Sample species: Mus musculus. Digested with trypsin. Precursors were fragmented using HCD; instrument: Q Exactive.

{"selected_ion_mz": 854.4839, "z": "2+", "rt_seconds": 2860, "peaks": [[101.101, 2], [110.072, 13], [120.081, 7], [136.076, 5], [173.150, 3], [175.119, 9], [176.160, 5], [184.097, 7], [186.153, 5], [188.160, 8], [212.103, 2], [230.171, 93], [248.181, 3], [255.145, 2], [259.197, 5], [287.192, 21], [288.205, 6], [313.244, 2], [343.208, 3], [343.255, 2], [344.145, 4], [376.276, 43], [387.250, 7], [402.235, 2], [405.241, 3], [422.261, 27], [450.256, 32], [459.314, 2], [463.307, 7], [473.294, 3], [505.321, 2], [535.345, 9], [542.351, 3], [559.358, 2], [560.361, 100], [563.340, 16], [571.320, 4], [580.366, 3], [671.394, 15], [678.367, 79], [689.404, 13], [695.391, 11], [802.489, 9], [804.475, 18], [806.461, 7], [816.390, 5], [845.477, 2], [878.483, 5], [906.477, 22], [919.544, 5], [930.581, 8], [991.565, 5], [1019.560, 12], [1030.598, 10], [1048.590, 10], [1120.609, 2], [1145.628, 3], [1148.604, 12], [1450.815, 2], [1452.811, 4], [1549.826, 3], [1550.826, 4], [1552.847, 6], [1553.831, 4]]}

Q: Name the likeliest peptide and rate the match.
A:
- [+229.1629]-GYLDK[+100.0160]LEPSK[+229.1629] | 0.90

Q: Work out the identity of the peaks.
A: y(1) at 376.276; y(2) at 463.307; y(3) at 560.361; y(4) at 689.404; y(5) at 802.489; y(6) at 1030.598; y(7) at 1145.628; b(1) at 287.192; b(2) at 450.256; b(3) at 563.340; b(4) at 678.367; b(5) at 906.477; b(6) at 1019.560; b(7) at 1148.604; y(3)-H2O at 542.351; y(4)-H2O at 671.394; a(1) at 259.197; a(2) at 422.261; a(3) at 535.345; a(5) at 878.483; a(6) at 991.565; a(7) at 1120.609; p-H2O++ at 845.477; int(DK[+100.0160]) at 344.145; imm(Y) at 136.076; whole tag at 230.171

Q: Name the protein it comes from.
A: ATP synthase F(1) complex subunit alpha, mitochondrial (Atp5f1a, Q03265), residues 494 to 503.

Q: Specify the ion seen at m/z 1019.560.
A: mz=1019.560; ion=b(6); description=the first 6 residues (GYLDKL), charge 1+

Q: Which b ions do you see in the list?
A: b1, b2, b3, b4, b5, b6 and b7.